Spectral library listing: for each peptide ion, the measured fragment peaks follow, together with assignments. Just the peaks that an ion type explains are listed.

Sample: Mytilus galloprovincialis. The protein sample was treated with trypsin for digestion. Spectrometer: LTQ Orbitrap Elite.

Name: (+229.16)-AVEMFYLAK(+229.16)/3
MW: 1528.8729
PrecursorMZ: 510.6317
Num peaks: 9
120.081 522 Imm-F
136.076 999 Imm-Y
230.170 241 intact tag
376.274 242 y1
447.312 291 y2
529.318 956 b3
560.397 337 y3
660.359 938 b4
807.424 383 b5
Conf.: 99%

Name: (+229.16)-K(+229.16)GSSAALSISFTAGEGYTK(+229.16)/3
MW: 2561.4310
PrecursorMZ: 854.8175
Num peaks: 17
120.079 176 Imm-F
230.170 569 intact tag
376.276 407 y1
477.324 508 y2
580.854 199 b8²⁺
640.386 226 y3
697.408 834 y4
826.453 218 y5
883.473 999 y6
954.511 786 y7
960.589 533 b6
1055.556 413 y8
1073.673 309 b7
1142.692 243 b8-H2O
1160.704 572 b8
1202.623 224 y9
1289.657 395 y10
Conf.: 99%

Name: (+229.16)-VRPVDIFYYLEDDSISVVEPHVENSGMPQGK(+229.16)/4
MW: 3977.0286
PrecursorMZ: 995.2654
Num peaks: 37
110.070 63 Imm-H
120.080 96 Imm-F
136.075 313 Imm-Y
207.124 105 int. PH-CO
230.169 159 intact tag
235.118 264 int. PH
334.186 56 int. PHV
376.275 55 y1
433.296 180 y2
463.229 109 int. VEPH
561.354 62 y3
658.406 999 y4
779.461 80 b5-NH3
789.443 88 y5
796.485 313 b5
846.470 139 y6
909.564 140 b6
927.970 74 b13²⁺
933.499 221 y7
1039.598 41 b7-NH3
1047.542 265 y8
1056.638 440 b7
1158.568 42 y9-H2O
1159.553 53 y9-NH3
1176.582 501 y9
1191.698 263 a8
1219.697 570 b8
1275.650 328 y10
1354.768 246 a9
1382.758 156 b9
1412.699 60 y11
1413.691 66 y11 13C
1509.757 248 y12
1621.766 49 y13-NH3
1638.781 61 y13
1738.855 46 y29-NH3²⁺
1739.889 66 b12
Conf.: 99%

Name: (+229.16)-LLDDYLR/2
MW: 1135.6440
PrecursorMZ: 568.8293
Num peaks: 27
112.087 20 Imm-R-NH3
136.076 323 Imm-Y
158.092 77 y1-NH3
175.119 389 y1
230.170 314 intact tag
249.159 51 int. YL-CO
251.103 38 int. DY-CO
271.177 104 y2-NH3
277.155 22 int. YL
279.097 37 int. DY
288.203 33 y2
315.259 94 a1
343.255 115 b1
344.145 113 int. LDD
394.124 34 int. DDY
434.241 33 y3-NH3
451.267 405 y3
456.338 52 b2
507.208 21 int. LDDY
566.294 264 y4
571.365 263 b3
664.294 21 y5-NH3
681.323 78 y5
686.393 999 b4
794.402 157 y6
821.465 96 a5
849.456 221 b5
Conf.: 99%

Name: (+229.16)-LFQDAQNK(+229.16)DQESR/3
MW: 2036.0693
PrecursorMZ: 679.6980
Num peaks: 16
101.071 56 Imm-Q
112.087 59 Imm-R-NH3
120.081 120 Imm-F
175.119 132 y1
230.170 999 intact tag
245.125 60 y2-NH3
262.151 227 y2
315.259 201 a1
343.254 288 b1
490.323 86 b2
519.250 366 y4
618.383 96 b3
634.280 74 y5
652.843 38 y9²⁺
733.408 520 b4
804.447 149 b5
Conf.: 99%